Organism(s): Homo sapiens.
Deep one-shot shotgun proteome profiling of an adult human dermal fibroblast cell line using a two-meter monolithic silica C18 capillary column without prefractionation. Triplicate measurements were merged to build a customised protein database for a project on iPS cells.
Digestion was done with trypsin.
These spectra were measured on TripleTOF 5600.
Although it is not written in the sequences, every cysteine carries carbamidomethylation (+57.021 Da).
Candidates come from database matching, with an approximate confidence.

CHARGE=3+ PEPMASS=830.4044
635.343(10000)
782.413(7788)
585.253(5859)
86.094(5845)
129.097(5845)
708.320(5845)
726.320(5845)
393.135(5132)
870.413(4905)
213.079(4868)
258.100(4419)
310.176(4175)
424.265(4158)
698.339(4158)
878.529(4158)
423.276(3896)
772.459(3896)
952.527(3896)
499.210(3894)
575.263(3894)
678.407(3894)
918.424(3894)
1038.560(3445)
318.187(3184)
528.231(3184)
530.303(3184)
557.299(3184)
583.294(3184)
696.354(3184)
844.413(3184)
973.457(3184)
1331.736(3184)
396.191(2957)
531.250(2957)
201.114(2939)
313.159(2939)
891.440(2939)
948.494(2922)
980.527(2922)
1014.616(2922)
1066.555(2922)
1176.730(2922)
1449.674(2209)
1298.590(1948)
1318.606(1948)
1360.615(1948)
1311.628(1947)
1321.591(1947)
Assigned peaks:
| m/z | ion |
|---|---|
| 86.094 | immonium L/I |
| 310.176 | y2 |
| 396.191 | internal-TFF |
| 585.253 | internal-PGSDVE |
| 635.343 | y5 |
| 708.320 | b6-H2O |
| 726.320 | b6 |
| 782.413 | y6 |
| 952.527 | y8 |
| 1066.555 | y9 |
Top candidate: SGTFFWPGSDVEINGIFPDIYK, probability 90%
PTMs: none
Elemental formula: C119H165N25O34
Theoretical neutral mass: 2488.1951 Da
Share of listed intensity explained: 30%
Bond coverage: 6 of 21
Protein's organism: Homo sapiens
Neutral mass: 2488.191 Da
Residues the ladder does not order: S1-W6, P7-I13, G15-I16, P18-I20, Y21-K22